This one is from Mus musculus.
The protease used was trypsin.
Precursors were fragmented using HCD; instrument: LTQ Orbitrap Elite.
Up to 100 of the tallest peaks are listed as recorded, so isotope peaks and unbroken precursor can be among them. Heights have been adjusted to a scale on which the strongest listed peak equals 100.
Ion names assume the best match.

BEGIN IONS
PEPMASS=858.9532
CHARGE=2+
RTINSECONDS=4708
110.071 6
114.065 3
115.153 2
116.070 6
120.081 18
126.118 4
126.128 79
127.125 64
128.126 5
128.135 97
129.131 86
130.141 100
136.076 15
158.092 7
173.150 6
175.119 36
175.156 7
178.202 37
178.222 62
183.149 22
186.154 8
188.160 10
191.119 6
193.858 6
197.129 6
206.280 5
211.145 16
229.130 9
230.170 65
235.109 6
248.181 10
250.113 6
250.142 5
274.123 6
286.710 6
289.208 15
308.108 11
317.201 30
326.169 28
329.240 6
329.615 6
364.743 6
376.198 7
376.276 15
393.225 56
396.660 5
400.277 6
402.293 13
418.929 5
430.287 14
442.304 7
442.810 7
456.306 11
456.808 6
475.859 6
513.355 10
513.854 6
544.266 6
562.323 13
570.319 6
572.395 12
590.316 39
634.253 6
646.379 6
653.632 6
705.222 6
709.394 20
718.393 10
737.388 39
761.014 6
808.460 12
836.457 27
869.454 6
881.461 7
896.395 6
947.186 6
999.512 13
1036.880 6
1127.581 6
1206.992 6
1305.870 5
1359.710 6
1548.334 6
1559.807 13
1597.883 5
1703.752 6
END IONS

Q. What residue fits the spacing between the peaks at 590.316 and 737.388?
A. The two peaks differ by 147.072; this matches phenylalanine (F), residue mass 147.068.

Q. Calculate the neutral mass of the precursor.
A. 1715.892 Da, obtained as 2 × (m/z − 1.00728).

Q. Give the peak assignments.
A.
- 175.119: y1 +R
- 393.225: y3 +FA
- 718.393: y6 +PLD
- 881.461: y7 +Y
- 1127.581: y9 +FV
- 317.201: b1 +[+229.1629]-S
- 430.287: b2 +L
- 590.316: b3 +C[+57.0215]
- 737.388: b4 +F
- 836.457: b5 +V
- 999.512: b6 +Y
- 158.092: y1-17
- 229.130: y2-17
- 376.198: y3-17
- 289.208: a1
- 402.293: a2
- 562.323: a3
- 709.394: a4
- 808.460: a5
- 326.169: internal-PLD
- 120.081: imm F
- 136.076: imm Y
- 230.170: intact tag
- 126.118: tag reporter
- 126.128: tag reporter
- 127.125: tag reporter
- 128.126: tag reporter
- 128.135: tag reporter
- 129.131: tag reporter
- 130.141: tag reporter

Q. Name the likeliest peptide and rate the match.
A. [+229.1629]-SLC[+57.0215]FVYPLDFAR
Confidence: firm, 99%
Other candidates: -